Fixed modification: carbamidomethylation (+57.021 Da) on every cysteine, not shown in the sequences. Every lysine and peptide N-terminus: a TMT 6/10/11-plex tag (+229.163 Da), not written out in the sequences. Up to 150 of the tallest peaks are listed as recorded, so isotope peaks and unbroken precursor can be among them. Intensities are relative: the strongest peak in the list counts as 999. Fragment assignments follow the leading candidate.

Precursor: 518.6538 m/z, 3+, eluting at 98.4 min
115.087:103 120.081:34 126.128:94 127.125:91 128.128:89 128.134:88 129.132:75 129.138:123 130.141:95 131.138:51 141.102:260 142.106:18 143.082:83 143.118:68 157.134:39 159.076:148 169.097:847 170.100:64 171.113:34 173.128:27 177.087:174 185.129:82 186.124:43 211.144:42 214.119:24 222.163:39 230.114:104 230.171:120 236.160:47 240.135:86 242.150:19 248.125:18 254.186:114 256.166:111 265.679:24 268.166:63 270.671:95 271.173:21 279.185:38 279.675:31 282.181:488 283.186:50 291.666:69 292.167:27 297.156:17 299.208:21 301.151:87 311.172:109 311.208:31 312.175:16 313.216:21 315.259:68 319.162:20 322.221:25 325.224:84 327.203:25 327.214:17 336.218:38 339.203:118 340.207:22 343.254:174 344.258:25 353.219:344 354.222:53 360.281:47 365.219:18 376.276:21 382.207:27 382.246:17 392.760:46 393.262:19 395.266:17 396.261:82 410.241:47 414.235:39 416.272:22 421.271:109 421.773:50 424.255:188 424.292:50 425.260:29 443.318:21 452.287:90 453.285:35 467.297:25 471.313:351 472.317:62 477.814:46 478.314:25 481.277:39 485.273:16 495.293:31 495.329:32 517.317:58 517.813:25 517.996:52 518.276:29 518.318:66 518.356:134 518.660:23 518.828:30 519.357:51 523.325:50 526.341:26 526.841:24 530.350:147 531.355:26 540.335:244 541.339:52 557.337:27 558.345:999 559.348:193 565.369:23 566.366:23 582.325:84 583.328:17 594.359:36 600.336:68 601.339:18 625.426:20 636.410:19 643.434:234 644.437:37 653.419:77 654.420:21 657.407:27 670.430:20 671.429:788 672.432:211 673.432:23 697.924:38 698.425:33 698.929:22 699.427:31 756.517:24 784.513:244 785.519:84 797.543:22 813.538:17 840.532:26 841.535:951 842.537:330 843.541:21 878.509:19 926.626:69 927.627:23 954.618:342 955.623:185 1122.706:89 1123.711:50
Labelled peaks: 177.087: y2 +AS | 248.125: y3 +A | 319.162: y4 +A | 600.336: y7 +PAI | 343.254: b1 +L | 471.313: b2 +Q | 558.345: b3 +S | 671.429: b4 +L | 784.513: b5 +L | 841.535: b6 +G | 954.618: b7 +L | 1122.706: b9 +PA | 159.076: y2-H2O | 230.114: y3-H2O | 301.151: y4-H2O | 414.235: y5-H2O | 485.273: y6-H2O | 582.325: y7-H2O | 540.335: b3-H2O | 653.419: b4-H2O | 315.259: a1 | 443.318: a2 | 530.350: a3 | 643.434: a4 | 756.517: a5 | 813.538: a6 | 926.626: a7 | 518.660: parent+++ | 115.087: internal AA-CO | 141.102: internal PA-CO | 143.082: internal AA | 143.118: internal LG-CO | 157.134: internal AI-CO | 169.097: internal PA | 171.113: internal LG | 185.129: internal AI | 211.144: internal LP | 214.119: internal AAA | 256.166: internal AIA | 268.166: internal GLP | 282.181: internal LPA | 327.203: internal AIAA | 339.203: internal GLPA | 353.219: internal PAIA | 395.266: internal LPAI | 424.255: internal PAIAA | 495.293: internal PAIAAA | 230.171: cleaved tag | 126.128: tag reporter | 127.125: tag reporter | 128.128: tag reporter | 128.134: tag reporter | 129.132: tag reporter | 129.138: tag reporter | 130.141: tag reporter | 131.138: tag reporter | 142.106: internal PA-CO iso1 | 170.100: internal PA iso1 | 283.186: internal LPA iso1 | 340.207: internal GLPA iso1 | 344.258: b1 iso1 | 354.222: internal PAIA iso1 | 425.260: internal PAIAA iso1 | 472.317: b2 iso1 | 531.355: a3 iso1 | 541.339: b3-H2O iso1 | 559.348: b3 iso1 | 583.328: y7-H2O iso1 | 601.339: y7 iso1 | 644.437: a4 iso1 | 654.420: b4-H2O iso1 | 672.432: b4 iso1 | 673.432: b4 iso2 | 785.519: b5 iso1 | 842.537: b6 iso1 | 843.541: b6 iso2 | 927.627: a7 iso1 | 955.623: b7 iso1 | 1123.711: b9 iso1
Ranked matches:
#1 LQSLLGLPAIAAAS	high
Chemical formula: C68[13C]4H125N16[15N]O20 | Calculated mass: 1552.9391 Da | Mass error: +0.3 ppm | Share of listed intensity explained: 79% | Bond coverage: 11 of 13 | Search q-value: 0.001 | Taxon: Synechococcus elongatus | Neutral mass: 1552.940 Da

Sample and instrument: The sample material stems from Synechococcus elongatus PCC 7942 = FACHB-805. Experimental condition: strain: PCC 7942; time: dusk; extract: insoluble pellet fraction. The sample was digested using trypsin. MS/MS on Orbitrap Fusion Lumos, fragmentation by HCD.